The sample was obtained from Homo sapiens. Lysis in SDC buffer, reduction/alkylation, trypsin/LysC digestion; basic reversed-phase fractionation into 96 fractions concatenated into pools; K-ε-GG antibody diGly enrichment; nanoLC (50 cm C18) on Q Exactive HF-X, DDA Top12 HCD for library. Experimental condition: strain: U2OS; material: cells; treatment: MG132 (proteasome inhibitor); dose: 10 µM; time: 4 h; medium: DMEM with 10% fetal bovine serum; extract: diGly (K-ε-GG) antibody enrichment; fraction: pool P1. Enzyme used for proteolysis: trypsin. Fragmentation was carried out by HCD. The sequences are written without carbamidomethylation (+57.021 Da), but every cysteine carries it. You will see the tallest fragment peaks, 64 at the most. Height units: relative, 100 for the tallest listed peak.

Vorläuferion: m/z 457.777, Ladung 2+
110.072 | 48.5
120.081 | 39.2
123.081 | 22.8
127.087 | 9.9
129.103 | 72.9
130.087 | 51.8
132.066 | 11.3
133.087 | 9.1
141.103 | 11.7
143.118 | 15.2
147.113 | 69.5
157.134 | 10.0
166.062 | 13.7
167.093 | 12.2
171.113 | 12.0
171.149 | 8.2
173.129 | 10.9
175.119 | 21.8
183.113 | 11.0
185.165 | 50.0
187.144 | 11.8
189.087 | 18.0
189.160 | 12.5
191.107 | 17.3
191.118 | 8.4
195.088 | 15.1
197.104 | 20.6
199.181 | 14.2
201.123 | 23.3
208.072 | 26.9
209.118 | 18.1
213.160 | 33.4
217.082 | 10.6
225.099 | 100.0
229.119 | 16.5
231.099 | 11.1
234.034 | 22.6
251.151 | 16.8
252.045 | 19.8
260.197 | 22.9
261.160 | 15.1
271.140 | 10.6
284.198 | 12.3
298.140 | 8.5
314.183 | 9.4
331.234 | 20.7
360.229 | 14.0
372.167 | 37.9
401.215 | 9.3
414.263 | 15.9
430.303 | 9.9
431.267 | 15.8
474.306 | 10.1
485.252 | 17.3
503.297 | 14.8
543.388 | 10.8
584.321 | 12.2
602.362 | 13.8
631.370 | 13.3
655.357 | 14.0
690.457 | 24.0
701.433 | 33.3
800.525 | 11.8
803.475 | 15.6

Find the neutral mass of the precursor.
Evaluating 2 × (m/z − 1.00728) gives 913.539 Da.

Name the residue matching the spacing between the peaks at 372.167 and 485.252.
The observed gap, 113.085, agrees with the residue mass of leucine or isoleucine (L/I), 113.084.

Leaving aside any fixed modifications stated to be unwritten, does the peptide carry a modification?
No, none to report.

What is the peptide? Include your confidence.
SHFIVALK (0.99)

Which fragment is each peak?
147.113 = y1+, 260.197 = y2+, 331.234 = y3+, 430.303 = y4+, 543.388 = y5+, 690.457 = y6+, 414.263 = y7++, 225.099 = b2+, 372.167 = b3+, 485.252 = b4+, 584.321 = b5+, 655.357 = b6+, 129.103 = y1-H2O+, 130.087 = y1-NH3+, 197.104 = a2+, 284.198 = IVA internal, 360.229 = FIV internal, 431.267 = FIVA internal, 110.072 = imm(H), 120.081 = imm(F)

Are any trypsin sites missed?
Zero.